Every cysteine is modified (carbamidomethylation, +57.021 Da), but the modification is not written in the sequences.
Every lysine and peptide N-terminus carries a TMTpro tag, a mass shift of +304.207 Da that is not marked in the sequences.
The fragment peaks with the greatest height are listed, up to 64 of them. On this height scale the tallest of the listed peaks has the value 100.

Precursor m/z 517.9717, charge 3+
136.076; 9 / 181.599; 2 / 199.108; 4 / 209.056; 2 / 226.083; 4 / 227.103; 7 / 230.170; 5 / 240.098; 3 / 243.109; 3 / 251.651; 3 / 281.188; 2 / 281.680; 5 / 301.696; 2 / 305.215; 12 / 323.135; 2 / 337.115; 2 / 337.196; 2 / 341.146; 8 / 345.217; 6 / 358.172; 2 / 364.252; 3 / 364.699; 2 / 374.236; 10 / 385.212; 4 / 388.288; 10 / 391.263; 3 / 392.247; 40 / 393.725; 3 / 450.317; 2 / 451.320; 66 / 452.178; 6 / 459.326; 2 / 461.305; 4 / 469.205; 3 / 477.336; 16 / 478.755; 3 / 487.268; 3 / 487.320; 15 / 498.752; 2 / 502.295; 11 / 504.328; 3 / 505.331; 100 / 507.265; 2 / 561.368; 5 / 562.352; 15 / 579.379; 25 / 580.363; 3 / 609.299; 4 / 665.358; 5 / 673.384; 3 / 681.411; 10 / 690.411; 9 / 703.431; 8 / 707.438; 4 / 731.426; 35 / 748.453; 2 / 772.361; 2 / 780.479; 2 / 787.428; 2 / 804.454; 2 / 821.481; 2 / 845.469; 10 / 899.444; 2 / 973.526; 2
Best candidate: SLPENQQK
Confidence: secure
Calculated monoisotopic mass: 1550.8914 Da | Intensity explained: 73% | Protein: Carnosine N-methyltransferase (Carnmt1, Q80UY1) | Taxon: Mus musculus | Precursor neutral mass: 1550.893 Da
Interpreted peaks: 505.331 -> b2; 451.320 -> y1; 392.247 -> b1; 731.426 -> b4; 579.379 -> y2; 477.336 -> a2; 562.352 -> y2-NH3; 487.320 -> b2-H2O; 305.215 -> intact tag; 845.469 -> b5; 690.411 -> y3-NH3; 341.146 -> int PEN; 703.431 -> a4; 227.103 -> int PE; 561.368 -> y2-H2O; 281.680 -> y2-NH3(2+); 199.108 -> int PE-CO; 707.438 -> y3; 243.109 -> int NQ; 469.205 -> int PENQ; 364.252 -> a1; 804.454 -> y4-NH3; 323.135 -> int PEN-H2O; 821.481 -> y4; 973.526 -> b6

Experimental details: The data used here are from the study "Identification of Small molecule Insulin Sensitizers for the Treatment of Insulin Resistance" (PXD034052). organism=Mus musculus. The sample: multiplex: pooled TMTpro-16plex channels of mixed experimental conditions. Proteolysis: trypsin. Acquisition: HCD on Orbitrap Eclipse.